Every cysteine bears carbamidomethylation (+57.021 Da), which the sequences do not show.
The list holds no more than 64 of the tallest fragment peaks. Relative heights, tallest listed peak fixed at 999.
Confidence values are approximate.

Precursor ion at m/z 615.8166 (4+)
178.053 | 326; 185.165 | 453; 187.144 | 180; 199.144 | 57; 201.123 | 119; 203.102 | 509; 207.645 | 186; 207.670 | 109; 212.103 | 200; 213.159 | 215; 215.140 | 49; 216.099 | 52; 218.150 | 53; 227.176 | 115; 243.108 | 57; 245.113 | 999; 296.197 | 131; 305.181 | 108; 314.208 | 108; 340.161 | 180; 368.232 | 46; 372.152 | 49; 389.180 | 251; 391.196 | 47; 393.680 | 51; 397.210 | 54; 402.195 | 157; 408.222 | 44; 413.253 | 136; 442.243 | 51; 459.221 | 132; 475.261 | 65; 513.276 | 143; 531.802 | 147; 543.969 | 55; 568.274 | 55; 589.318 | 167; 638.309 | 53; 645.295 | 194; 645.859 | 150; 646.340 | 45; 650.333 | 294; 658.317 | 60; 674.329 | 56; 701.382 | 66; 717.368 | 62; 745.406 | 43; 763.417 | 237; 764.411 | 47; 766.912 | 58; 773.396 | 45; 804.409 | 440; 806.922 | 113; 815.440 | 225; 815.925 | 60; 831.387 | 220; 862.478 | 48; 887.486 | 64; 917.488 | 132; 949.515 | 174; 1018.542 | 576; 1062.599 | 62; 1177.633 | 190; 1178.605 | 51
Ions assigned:
- y2, 218.150
- y3, 305.181
- y4, 442.243
- y5, 513.276
- y6, 650.333
- y7, 763.417
- y8, 862.478
- y9, 949.515
- y9 2+, 475.261
- y10, 1062.599
- y10 2+, 531.802
- y11, 1177.633
- y11 2+, 589.318
- y12 2+, 645.859
- y14 2+, 766.912
- y15 2+, 815.440
- y15 3+, 543.969
- b2, 216.099
- b4, 459.221
- b5, 645.295
- b6, 831.387
- y2-NH3, 201.123
- y7-H2O, 745.406
- y13-NH3 2+, 701.382
- y15-NH3 2+, 806.922
- int(PNQ), 340.161
- int(PNQLD), 568.274
Candidate: TNKDWWPNQLDLSVLHAHSAK
Match probability: 0.99
Runners-up: none in contention
Modifications: none | Chemical formula: C111H166N32O32 | Calculated monoisotopic mass: 2459.2346 Da | Explained intensity: 35% | Bonds covered: 16 of 20 | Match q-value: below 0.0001 | Source protein: Catalase-peroxidase (katG, A0A9R0NXZ1) | Precursor neutral mass: 2459.237 Da | Residues whose order the peaks leave open: T1-N2, K3-D4, N8-Q9, A20-K21

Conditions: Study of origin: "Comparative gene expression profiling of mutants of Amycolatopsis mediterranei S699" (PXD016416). The sample under study is from Amycolatopsis mediterranei S699. Sample conditions: material: cells. Protein digestion was performed with trypsin. Acquisition instrument: Q Exactive.